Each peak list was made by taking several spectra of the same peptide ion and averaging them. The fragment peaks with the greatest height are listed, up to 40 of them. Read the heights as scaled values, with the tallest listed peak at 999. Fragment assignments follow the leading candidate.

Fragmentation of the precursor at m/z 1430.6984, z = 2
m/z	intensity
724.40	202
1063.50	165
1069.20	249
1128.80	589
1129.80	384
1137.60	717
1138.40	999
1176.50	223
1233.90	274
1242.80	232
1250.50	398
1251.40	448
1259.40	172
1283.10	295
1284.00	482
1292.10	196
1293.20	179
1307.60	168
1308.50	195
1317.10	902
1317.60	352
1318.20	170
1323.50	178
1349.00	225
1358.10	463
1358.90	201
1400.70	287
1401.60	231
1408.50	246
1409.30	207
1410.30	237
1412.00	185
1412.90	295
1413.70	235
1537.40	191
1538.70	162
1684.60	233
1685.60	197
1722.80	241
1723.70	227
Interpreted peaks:
* 724.40 = b6
* 1063.50 = b9
* 1069.20 = y18^2
* 1137.60 = y19^2
* 1138.40 = y10
* 1176.50 = b10
* 1259.40 = y21^2
* 1292.10 = b22^2
* 1307.60 = y22-18^2
* 1317.10 = y22^2
* 1323.50 = b11
* 1358.10 = b23^2
* 1400.70 = y12
* 1401.60 = y12 iso1
* 1722.80 = b14
* 1723.70 = b14 iso1
Plausible peptides:
  LDDQDHPLEIFHYVSLMTLDTVMK (confidence 0.99)
Backbone bonds with an ion: 11 of 23
Order not shown by the fragments: L1-D2, Q4-D5, P7-E9, Y13-V14, S15-V22

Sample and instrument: Organism of origin: Rattus norvegicus. Fragmentation method: CID. Fragment m/z values are accurate only to about 0.5.